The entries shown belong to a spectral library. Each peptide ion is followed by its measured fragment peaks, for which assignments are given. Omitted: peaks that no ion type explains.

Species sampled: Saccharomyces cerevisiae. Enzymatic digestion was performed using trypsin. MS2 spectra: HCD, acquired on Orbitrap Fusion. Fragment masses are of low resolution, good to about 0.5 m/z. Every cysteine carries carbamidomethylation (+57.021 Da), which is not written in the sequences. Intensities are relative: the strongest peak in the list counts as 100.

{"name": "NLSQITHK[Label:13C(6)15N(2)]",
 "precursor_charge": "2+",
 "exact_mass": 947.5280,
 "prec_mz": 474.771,
 "mass_to_charge": [155.1,200.1,228.1,274.1,292.1,393.4,418.0,506.3,539.2,721.4,722.4],
 "y": [29,100,31,10,21,25,13,12,11,66,23],
 "ann": ["y1","a2","b2","y2-H2O","y2","y3","y7^2","y4","b5-NH3","y6","y6 isotope"]}
Probability correct: 0.99

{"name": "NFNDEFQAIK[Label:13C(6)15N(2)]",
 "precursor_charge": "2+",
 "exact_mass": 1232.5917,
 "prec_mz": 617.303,
 "mass_to_charge": [120.1,155.1,234.1,244.1,262.1,268.1,339.1,467.2,474.2,614.4,743.4,744.4,858.4,859.3,955.5,972.4,973.4],
 "y": [55,28,100,22,25,11,13,13,7,21,20,8,24,14,12,62,34],
 "ann": ["imm F","y1","a2","b2-H2O","b2","y2","y3","y4","b4-NH3","y5","y6","y6 isotope","y7","y7 isotope","y8-NH3","y8","y8 isotope"]}
Probability correct: 0.99

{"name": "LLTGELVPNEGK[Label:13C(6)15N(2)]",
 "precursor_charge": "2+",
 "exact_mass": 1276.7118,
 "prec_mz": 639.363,
 "mass_to_charge": [137.1,155.0,199.1,227.1,300.1,341.1,496.2,552.2,553.1,630.5,651.3,764.4,950.5,1051.5,1052.5],
 "y": [100,21,61,50,19,22,17,92,22,25,17,22,22,39,22],
 "ann": ["y1-H2O","y1","a2","b2","a3","y3","b5-H2O","y5","y5 isotope","precursor-H2O^2","y6","y7","y9","y10","y10 isotope"]}
Probability correct: 0.99